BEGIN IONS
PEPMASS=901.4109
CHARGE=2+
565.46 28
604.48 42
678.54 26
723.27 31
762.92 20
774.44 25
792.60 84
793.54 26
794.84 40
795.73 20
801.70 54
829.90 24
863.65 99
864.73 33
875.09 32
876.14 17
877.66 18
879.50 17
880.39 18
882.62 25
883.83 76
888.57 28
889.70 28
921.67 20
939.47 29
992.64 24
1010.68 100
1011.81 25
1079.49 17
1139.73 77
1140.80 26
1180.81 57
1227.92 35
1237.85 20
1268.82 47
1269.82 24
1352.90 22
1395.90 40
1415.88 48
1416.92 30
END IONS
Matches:
- SIGEFEEFANLDSSEK [very high, 99%]
Molecular formula: C78H116N18O31
Precursor mass error: +1.0 ppm
Cleavages seen: 10 of 15
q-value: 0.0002
From protein: acetyl-CoA carboxytransferase (SELMODRAFT_162780, D8TBU9)
Position in protein: 330-345
Organism: Selaginella moellendorffii
Marked peaks: 565.46 [y5], 678.54 [y6 +L], 792.60 [y7 +N], 863.65 [y8 +A], 1010.68 [y9 +F], 1139.73 [y10 +E], 1268.82 [y11 +E], 1415.88 [y12 +F], 801.70 [y14++ +GE], 939.47 [b8], 1237.85 [b11 +ANL], 1352.90 [b12 +D], 774.44 [b7-H2O], 921.67 [b8-H2O], 992.64 [b9-H2O or y9-H2O], 793.54 [y7 M+1], 864.73 [y8 M+1], 1011.81 [y9 M+1], 1140.80 [y10 M+1], 1269.82 [y11 M+1], 1416.92 [y12 M+1]

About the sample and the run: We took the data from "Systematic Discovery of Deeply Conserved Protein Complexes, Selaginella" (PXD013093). Source organism: Selaginella moellendorffii. The sample: run type: fraction series; material: green tissue; extract: native protein extract, size exclusion chromatography; fraction: SEC fraction 06. Digestion: trypsin. Mass spectrometer used: Orbitrap Fusion Lumos. The fragment scans are low resolution (about ±0.5 m/z).